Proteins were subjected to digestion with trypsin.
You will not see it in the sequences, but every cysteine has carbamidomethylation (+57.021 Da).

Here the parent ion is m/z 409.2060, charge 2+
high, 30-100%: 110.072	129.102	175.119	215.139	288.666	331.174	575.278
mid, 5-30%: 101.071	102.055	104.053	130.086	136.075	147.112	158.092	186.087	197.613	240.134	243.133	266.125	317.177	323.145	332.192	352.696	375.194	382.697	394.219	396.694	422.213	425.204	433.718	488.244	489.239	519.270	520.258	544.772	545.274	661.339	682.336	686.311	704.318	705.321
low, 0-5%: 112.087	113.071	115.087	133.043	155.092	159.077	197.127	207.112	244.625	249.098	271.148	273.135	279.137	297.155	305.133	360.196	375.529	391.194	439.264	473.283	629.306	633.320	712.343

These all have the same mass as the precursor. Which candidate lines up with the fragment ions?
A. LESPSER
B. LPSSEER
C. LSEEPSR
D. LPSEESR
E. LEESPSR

Chosen: A (LESPSER).

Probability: 99%
Identified fragments:
175.119 → y1
575.278 → y5
215.139 → a2
243.133 → b2
488.244 → y4
704.318 → y6
102.055 → Imm-E
158.092 → y1-NH3
686.311 → y6-H2O
391.194 → y3
279.137 → y5-H2O 2+
112.087 → Imm-R-NH3
244.625 → y4 2+